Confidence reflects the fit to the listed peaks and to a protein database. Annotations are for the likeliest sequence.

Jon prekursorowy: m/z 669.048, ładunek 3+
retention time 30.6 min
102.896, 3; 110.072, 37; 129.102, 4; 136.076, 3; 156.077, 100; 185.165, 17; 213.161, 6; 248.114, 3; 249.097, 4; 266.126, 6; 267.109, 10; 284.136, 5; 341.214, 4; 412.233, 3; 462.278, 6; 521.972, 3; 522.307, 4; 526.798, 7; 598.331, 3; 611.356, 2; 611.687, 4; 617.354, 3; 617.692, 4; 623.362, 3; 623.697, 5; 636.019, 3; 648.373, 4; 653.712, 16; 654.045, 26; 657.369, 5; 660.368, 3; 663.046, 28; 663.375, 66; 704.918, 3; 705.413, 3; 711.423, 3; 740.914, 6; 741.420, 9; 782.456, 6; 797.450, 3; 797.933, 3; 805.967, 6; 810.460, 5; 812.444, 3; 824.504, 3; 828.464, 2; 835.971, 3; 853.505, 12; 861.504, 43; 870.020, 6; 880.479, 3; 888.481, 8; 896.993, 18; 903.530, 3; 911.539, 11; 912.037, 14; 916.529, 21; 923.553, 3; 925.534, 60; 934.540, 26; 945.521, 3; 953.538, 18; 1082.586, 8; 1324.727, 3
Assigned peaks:
- y(1), 156.08
- y(2), 284.14
- y(3), 412.23
- y(5)(2+), 341.21
- y(6), 810.46
- y(7), 923.55
- y(7)(2+), 462.28
- y(8)(2+), 526.80
- y(12)(2+), 782.46
- y(14)(2+), 896.99
- b(2), 213.16
- b(5), 598.33
- b(6), 711.42
- b(7), 824.50
- b(8), 953.54
- b(9), 1082.59
- b(11), 1324.73
- b(12)(2+), 740.91
- b(13)(2+), 797.45
- b(14)(2+), 861.50
- b(15)(2+), 925.53
- y(2)-H2O, 266.13
- y(2)-NH3, 267.11
- y(14)-NH3(2+), 888.48
- b(15)-H2O(2+), 916.53
- a(2), 185.17
- precursor-H2O(3+), 663.05
- precursor-NH3(3+), 663.38
- immonium H, 110.07
- b(12)(2+) 13C, 741.42
Proposed peptide: VLNDRLLEELERLKQH [99%]
Modifications: none
Calculated monoisotopic mass: 2004.1116 Da
Intensity explained: 72%
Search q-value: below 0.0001
Neutral mass: 2004.122 Da

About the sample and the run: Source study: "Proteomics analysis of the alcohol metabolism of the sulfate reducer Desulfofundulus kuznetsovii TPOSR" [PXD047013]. The sample material stems from Desulfofundulus sp. TPOSR. Recorded for this sample: strain: TPOSR (DSM 110707); genome: GCF_011393055.1; material: cells; treatment: lactate (20 mM) as electron donor; time: mid-exponential phase. Protein cleavage by trypsin. How were the spectra acquired? On Orbitrap Exploris 480, using HCD.